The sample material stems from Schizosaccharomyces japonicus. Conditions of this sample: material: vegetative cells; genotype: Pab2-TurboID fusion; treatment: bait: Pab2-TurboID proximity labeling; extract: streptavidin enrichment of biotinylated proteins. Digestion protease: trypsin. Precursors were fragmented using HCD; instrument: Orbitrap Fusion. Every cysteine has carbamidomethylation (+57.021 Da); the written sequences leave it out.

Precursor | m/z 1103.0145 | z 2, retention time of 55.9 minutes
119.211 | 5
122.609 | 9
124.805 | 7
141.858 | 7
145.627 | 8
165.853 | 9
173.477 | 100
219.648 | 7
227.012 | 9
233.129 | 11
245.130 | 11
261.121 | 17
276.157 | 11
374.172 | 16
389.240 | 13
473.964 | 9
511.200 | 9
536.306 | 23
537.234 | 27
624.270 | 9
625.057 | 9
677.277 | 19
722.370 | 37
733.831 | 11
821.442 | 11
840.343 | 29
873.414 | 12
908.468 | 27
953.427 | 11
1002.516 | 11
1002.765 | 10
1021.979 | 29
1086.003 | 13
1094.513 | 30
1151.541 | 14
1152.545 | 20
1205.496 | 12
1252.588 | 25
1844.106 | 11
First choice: YPFESTDLTNESVGEFLEK
Conf.: confident
Lower-ranked matches: nothing close
Modifications: none | Chemical formula: C99H145N21O36 | Monoisotopic mass: 2204.0161 Da | Error: -0.8 ppm | Intensity explained: 52% | Bond coverage: 12 of 18 | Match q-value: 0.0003 | Observed mass: 2204.014 Da | Order not fixed by the main ion series: Y1-P2, F3-E4, T6-D7, N10-E11, G14-E15, E18-K19
Ion assignments: y6 = 722.370, p-NH3++ = 1094.513, b7 = 840.343, b4 = 537.234, y8 = 908.468, y11 = 1252.588, y4 = 536.306, internal PFESTD = 677.277, b2 = 261.121, internal PFE = 374.172, y10 = 1151.541, y3 = 389.240, b8 = 953.427, y7 = 821.442, a2 = 233.129, internal PF = 245.130, y2 = 276.157, b5 = 624.270